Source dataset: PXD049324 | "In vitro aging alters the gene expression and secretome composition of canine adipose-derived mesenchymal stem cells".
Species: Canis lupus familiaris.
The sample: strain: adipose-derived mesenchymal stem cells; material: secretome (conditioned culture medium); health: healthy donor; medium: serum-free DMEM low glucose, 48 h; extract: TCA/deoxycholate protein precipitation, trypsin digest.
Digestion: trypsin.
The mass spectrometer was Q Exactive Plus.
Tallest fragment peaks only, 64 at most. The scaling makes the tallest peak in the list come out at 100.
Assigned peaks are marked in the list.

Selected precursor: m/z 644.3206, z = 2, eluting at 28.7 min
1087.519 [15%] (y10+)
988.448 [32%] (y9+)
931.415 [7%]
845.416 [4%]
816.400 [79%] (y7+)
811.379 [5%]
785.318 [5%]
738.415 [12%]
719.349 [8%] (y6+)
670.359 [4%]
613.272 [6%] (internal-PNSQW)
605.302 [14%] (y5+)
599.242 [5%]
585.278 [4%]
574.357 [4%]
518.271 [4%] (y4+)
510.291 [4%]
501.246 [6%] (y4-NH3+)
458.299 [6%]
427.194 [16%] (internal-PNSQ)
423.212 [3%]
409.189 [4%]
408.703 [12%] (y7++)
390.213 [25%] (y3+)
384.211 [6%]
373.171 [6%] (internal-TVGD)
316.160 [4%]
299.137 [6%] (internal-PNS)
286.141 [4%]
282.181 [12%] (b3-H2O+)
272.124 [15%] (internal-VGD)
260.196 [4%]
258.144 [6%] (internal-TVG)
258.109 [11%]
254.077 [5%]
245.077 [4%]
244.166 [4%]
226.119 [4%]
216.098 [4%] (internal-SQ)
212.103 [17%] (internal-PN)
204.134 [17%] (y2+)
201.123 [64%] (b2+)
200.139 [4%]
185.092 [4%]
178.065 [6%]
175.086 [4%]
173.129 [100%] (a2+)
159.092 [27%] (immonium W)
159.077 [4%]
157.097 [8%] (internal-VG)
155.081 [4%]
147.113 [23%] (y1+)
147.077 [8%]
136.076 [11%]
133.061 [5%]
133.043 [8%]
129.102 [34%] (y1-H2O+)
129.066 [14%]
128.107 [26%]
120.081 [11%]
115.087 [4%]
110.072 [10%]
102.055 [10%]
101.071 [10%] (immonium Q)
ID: VTVGDPNSQWGK 99%
Mods: none
Theoretical neutral mass: 1286.6255 Da
Matched intensity: 70%
Bonds covered: 9 of 11
Taxon: Canis lupus
Neutral mass: 1286.627 Da
Order not shown by the fragments: V1-T2, G4-D5